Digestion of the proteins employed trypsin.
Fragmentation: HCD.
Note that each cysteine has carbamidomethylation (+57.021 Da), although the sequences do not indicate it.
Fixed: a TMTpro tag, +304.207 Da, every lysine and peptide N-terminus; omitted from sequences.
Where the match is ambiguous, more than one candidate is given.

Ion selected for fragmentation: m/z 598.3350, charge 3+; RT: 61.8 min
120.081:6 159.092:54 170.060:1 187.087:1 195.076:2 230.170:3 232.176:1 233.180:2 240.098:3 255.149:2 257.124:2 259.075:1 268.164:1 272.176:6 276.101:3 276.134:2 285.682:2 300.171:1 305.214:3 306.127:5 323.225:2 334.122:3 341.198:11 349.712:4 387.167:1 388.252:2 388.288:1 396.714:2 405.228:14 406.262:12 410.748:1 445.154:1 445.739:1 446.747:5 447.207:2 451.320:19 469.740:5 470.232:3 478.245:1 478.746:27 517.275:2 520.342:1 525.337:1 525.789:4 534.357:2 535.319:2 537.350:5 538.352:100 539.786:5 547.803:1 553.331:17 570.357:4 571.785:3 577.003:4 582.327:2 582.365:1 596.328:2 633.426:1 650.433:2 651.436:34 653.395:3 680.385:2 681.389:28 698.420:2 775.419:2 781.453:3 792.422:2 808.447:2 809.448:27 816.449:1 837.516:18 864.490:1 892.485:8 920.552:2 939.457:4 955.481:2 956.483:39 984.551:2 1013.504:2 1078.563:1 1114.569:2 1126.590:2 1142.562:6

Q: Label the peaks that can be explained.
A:
451.32 → y1+
538.35 → y2+
651.44 → y3+
837.52 → y4+
984.55 → y5+
406.26 → b1+
553.33 → b2+
681.39 → b3+
809.45 → b4+
956.48 → b5+
1142.56 → b6+
520.34 → y2-H2O+
633.43 → y3-H2O+
410.75 → y4-NH3++
920.55 → y5-CH4SO+
547.80 → y6-H2O++
535.32 → b2-H2O+
792.42 → b4-NH3+
892.49 → b5-CH4SO+
939.46 → b5-NH3+
1078.56 → b6-CH4SO+
525.34 → a2+
653.40 → a3+
781.45 → a4+
1114.57 → a6+
577.00 → parent-CH4SO+++
257.12 → int(QQ)
272.18 → int(WI-CO)
276.10 → int(QM(ox))
276.13 → int(FQ)
300.17 → int(WI)
306.13 → int(M(ox)W-CO)
334.12 → int(M(ox)W)
447.21 → int(M(ox)WI)
120.08 → Imm-F
159.09 → Imm-W
305.21 → whole tag

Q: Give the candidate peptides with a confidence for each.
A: TFQQM(ox)WISK
Estimated probability: 0.99
Could also be: nothing close